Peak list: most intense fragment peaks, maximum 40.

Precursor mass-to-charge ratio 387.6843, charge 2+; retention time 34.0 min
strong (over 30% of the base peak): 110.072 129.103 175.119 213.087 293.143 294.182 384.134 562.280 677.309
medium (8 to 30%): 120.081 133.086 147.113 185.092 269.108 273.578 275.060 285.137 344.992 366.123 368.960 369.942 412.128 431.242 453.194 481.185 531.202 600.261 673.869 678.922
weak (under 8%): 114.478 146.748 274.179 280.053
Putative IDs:
* PDMHFK, 99%
Molecular formula: C35H51N9O9S; Calculated mass: 773.3530 Da; Bonds covered: 5 of 5; Order taken from the database: none
Marked peaks:
- 677.309: y5
- 384.134: int. DMH
- 129.103: y1-H2O
- 294.182: y2
- 562.280: y4
- 110.072: immonium H
- 213.087: b2
- 185.092: a2
- 453.194: a4
- 147.113: y1
- 481.185: b4
- 120.081: immonium F
- 431.242: y3
- 531.202: int. DMHF
- 269.108: int. MH
- 285.137: int. HF

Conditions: This sample is of Homo sapiens origin. Method used for fragmentation: HCD.